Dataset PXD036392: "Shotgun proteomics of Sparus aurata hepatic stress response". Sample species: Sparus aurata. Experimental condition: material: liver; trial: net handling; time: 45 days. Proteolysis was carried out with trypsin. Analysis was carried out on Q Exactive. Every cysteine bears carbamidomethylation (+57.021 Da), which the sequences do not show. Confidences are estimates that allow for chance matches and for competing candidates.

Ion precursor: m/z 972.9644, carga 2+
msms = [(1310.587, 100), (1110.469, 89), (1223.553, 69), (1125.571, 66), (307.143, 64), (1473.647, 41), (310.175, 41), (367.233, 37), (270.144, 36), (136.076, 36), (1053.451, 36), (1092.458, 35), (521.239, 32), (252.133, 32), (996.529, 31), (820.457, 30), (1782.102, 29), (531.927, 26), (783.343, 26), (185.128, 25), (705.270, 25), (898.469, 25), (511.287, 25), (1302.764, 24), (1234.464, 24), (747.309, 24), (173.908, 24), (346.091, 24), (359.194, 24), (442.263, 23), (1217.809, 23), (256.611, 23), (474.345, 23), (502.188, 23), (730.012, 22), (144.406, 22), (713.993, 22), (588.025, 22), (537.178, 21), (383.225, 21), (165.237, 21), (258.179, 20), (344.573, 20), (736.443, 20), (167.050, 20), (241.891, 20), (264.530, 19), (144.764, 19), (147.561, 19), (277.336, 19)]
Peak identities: y2 +CK = 307.143 | y4 +DV = 521.239 | y9 = 1053.451 | y10 +G = 1110.469 | y11 +L = 1223.553 | y12 +S = 1310.587 | y13 +Y = 1473.647 | b2 +IA = 185.128 | b4 +SS = 359.194 | y10-H2O = 1092.458 | Imm-Y = 136.076
Peptide: IASSLYSLGTQDSTDVCK
Assignment confidence: 0.99
Modifications: only the fixed ones | Chemical formula: C81H133N21O32S | Theoretical neutral mass: 1943.9146 Da | Mass error: -0.2 ppm | Share of listed intensity explained: 36% | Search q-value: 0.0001 | From protein: Sorting nexin (SNX6, A0A671YHQ5) | Position in protein: 278-295 | Organism: Sparus aurata | Neutral mass: 1943.914 Da